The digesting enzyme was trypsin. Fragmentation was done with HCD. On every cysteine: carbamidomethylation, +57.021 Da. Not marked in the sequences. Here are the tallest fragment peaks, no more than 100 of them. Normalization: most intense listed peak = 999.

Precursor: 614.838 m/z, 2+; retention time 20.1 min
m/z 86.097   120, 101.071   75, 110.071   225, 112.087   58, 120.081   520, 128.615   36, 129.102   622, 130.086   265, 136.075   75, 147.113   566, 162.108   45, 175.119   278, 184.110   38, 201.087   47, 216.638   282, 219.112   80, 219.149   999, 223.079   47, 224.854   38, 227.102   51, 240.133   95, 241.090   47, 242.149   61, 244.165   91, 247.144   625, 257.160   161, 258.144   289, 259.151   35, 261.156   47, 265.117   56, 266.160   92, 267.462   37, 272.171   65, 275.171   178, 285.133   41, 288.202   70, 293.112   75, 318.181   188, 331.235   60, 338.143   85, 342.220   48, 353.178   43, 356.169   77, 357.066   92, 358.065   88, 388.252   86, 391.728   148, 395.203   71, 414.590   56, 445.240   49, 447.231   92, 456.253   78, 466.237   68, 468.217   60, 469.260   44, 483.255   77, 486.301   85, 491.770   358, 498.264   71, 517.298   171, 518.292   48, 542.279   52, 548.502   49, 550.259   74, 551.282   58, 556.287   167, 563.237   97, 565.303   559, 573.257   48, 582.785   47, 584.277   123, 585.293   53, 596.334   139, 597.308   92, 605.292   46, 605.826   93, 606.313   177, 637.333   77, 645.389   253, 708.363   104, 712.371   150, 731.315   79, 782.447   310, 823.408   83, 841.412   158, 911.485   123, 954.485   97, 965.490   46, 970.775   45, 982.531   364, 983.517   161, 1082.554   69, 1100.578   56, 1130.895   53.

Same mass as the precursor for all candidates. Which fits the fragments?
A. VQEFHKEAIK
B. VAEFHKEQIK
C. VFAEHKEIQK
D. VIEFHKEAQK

VFAEHKEIQK, choice C. Ion types: b and y; matched: 4 for A, 12 for B, 19 for C and 4 for D.

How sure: near certain, 99%
Assignments: 86.097 = imm L/I, 101.071 = imm Q, 110.071 = imm H, 120.081 = imm F, 129.102 = y1-H2O, 130.086 = y1-NH3, 147.113 = y1, 201.087 = internal AE, 219.112 = internal FA, 219.149 = a2, 242.149 = internal IQ, 247.144 = b2, 257.160 = y2-H2O, 258.144 = y2-NH3, 266.160 = internal HK, 275.171 = y2, 318.181 = b3, 338.143 = internal AEH, 388.252 = y3, 391.728 = y6(2+), 395.203 = internal EHK, 447.231 = b4, 456.253 = y7(2+), 466.237 = internal AEHK, 483.255 = y8-NH3(2+), 491.770 = y8(2+), 517.298 = y4, 556.287 = y9-H2O(2+), 565.303 = y9(2+), 584.277 = b5, 605.826 = prec-H2O(2+), 606.313 = prec-NH3(2+), 645.389 = y5, 712.371 = b6, 782.447 = y6, 823.408 = b7-H2O, 841.412 = b7, 911.485 = y7, 965.490 = y8-NH3, 982.531 = y8, 1082.554 = b9